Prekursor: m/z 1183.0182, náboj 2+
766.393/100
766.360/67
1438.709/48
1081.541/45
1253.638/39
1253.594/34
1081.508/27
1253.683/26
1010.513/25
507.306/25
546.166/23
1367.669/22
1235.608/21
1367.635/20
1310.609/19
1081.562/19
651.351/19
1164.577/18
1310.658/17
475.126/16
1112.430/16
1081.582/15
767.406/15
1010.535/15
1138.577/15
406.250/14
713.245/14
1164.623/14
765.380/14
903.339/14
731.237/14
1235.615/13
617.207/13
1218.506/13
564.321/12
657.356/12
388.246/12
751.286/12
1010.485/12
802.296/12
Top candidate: (+304.21)-TTGSDPFATAGGAADEDDLYS
Match confidence: almost certain, 99%
Mods: an iTRAQ 8-plex tag on the N-terminus; Precursor mass error: -13.9 ppm; Share of listed intensity explained: 46%; Cleavages seen: 10 of 20; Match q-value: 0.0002; Protein: Cell division cycle protein 48 (Ahy_A08g039356, A0A445BWH0); Precursor neutral mass: 2364.022 Da
Peak assignments: 475.126 internal DEDD, 507.306 b(2), 564.321 b(3), 651.351 b(4), 766.393 b(5), 1010.513 b(7), 1081.541 b(8), 1112.430 y(11), 1164.577 b(9)-H2O, 1235.615 b(10)-H2O, 1253.638 b(10), 1310.658 b(11), 1367.669 b(12), 1438.709 b(13)

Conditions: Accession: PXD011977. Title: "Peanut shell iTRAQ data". Sampled organism(s): Arachis hypogaea. Sample details: run type: fraction series; material: shell; extract: high-pH reversed-phase peptide fraction; itraq channels: mixed treatment conditions. The proteins underwent trypsin digestion. The mass spectrometer used for acquisition was TripleTOF 5600.